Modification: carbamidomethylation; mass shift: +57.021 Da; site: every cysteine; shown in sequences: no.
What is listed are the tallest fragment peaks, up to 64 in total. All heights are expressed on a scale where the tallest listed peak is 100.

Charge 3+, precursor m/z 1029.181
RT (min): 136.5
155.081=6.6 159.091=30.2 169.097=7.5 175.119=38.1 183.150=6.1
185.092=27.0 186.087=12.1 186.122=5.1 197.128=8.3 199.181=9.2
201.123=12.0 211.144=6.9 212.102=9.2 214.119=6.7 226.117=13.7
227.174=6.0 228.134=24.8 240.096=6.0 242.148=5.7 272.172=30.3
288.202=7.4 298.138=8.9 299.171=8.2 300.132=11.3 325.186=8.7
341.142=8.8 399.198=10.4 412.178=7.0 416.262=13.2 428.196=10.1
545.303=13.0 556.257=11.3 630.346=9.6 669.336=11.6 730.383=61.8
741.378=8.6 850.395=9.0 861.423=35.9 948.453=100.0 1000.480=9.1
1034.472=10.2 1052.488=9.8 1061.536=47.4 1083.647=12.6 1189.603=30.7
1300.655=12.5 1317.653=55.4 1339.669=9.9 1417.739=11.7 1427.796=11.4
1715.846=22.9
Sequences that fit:
  TTEPMAQQLAWLGQNVQQLSMGQEQLR 0.90
PTMs: none
Chemical formula: C131H213N39O43S2
Calculated mass: 3084.5121 Da
Order not fixed by the main ion series: T1-L9, A10-L12, G13-V16, G22-Q23
Peak labels: 948.453 is y8, 730.383 is y6, 1317.653 is y11, 1061.536 is y9, 175.119 is y1, 861.423 is y7, 1189.603 is y10, 159.091 is W immonium, 185.092 is b2-H2O, 228.134 is VQ internal, 1715.846 is y15, 416.262 is y3, 545.303 is y4, 186.087 is GQ internal, 201.123 is LS internal, 669.336 is PMAQQL internal, 556.257 is PMAQQ internal, 300.132 is GQN internal, 399.198 is GQNV internal, 428.196 is PMAQ internal, 1000.480 is b9, 299.171 is LGQ internal, 288.202 is y2, 214.119 is NV internal, 242.148 is QL internal, 186.122 is NV-CO internal

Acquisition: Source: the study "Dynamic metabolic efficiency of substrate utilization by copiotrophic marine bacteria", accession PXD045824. Species listed for the study: Alteromonas macleodii and Ruegeria pomeroyi DSS-3. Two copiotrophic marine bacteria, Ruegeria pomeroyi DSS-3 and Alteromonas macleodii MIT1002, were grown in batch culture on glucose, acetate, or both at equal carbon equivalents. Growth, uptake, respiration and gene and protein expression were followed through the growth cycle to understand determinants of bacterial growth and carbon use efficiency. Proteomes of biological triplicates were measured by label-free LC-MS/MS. Recorded for this sample: strain: DSS-3; material: cells; medium: acetate. The sample was digested using trypsin. Acquired on Orbitrap Fusion.